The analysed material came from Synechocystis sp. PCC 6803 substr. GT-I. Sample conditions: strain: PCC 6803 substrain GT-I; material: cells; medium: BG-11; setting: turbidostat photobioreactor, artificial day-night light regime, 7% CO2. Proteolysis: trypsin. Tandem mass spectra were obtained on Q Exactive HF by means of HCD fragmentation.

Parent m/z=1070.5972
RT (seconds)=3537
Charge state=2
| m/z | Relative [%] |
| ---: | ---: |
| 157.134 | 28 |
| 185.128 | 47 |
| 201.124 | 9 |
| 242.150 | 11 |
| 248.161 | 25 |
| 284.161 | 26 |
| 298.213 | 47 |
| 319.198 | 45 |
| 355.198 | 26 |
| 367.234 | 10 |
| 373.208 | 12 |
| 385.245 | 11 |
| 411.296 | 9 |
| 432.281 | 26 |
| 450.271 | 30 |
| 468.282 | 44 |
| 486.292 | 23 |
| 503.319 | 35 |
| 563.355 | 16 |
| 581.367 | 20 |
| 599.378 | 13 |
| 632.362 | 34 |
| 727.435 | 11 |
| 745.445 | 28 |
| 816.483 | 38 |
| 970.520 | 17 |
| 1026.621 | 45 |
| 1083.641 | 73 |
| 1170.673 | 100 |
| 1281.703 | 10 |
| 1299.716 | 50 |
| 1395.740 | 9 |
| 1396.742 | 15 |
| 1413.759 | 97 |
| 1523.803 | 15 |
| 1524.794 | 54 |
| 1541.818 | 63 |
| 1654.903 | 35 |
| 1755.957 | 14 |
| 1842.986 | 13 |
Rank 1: AILSTLQNESGPIALEALATK
Probability correct: 0.99
Mass error: +0.5 ppm; Explained intensity: 92%; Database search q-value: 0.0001; From protein: Glucose-6-phosphate isomerase (pgi, P52983); Location: 469-489; Order not shown by the fragments: A1-I2, P12-I13, T20-K21
Ion assignments:
248.161,y2
319.198,y3
432.281,y4
503.319,y5
632.362,y6
745.445,y7
816.483,y8
1026.621,y10
1083.641,y11
1170.673,y12
1299.716,y13
1413.759,y14
1541.818,y15
1654.903,y16
1755.957,y17
1842.986,y18
185.128,b2
298.213,b3
385.245,b4
486.292,b5
599.378,b6
727.435,b7
970.520,b9
1395.740,b14
1281.703,y13-H2O
1396.742,y14-NH3
1523.803,y15-H2O
1524.794,y15-NH3
367.234,b4-H2O
468.282,b5-H2O
581.367,b6-H2O
157.134,a2
201.124,int LS
242.150,int LQ
355.198,int SGPI